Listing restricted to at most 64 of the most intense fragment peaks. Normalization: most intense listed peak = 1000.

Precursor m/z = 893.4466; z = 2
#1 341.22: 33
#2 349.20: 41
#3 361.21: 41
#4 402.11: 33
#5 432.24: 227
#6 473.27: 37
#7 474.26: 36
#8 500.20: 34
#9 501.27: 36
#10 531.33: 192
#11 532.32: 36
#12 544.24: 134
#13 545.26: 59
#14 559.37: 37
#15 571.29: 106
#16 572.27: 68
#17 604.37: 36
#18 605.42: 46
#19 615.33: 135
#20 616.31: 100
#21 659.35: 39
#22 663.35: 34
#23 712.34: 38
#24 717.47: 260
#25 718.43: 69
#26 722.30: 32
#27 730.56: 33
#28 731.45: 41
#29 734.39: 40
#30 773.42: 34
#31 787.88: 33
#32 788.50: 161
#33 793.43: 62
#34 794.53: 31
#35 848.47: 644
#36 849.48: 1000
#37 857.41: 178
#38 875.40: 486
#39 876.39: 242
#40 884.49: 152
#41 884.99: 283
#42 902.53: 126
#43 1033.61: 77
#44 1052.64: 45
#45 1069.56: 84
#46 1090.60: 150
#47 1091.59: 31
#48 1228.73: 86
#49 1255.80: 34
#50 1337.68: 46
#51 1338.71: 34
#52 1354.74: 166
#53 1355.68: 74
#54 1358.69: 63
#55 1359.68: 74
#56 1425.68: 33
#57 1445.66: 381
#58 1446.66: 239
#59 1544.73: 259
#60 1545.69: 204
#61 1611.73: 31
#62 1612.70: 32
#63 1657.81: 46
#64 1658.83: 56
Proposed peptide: KIVSD(-18.01)GNGMNAWVAWR (60%) / KIVS(-18.01)DGNGMNAWVAWR (25%)
Positional isomers that this scan does not fully resolve.
Species: Gallus gallus
Precursor neutral mass: 1784.879 Da
Marked peaks for the leading candidate: 1445.66: y13; 717.47: y5; 1544.73: y14; 1446.66: y13 M+1; 432.24: y3; 1545.69: y14 M+1; 531.33: y4; 1354.74: b13; 788.50: y6; 1090.60: y9; 902.53: y7; 1069.56: b11; 1033.61: y8; 1355.68: b13 M+1; 718.43: y5 M+1; 1358.69: y12; 1658.83: y15 M+1; 1657.81: y15; 1337.68: b13-NH3; 1052.64: b11-NH3; 361.21: y2; 532.32: y4 M+1; 1338.71: b13-NH3 M+1; 1425.68: b14; 341.22: b3; 1612.70: b15 M+1; 1091.59: y9 M+1; 1611.73: b15

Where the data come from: Organism of origin: Acidithiobacillus caldus. Part of a biomining project studying planktonic and mineral-attached (biofilm) cells of acidophilic bacteria during chalcopyrite bioleaching, alone or in combinations and inoculation orders. This dataset holds proteomes of planktonic Acidithiobacillus caldus cells. Conditions of this sample: material: planktonic cells. Digest: trypsin. The spectra were recorded on LTQ Orbitrap Elite. Fragment masses are of low resolution, good to about 0.5 m/z.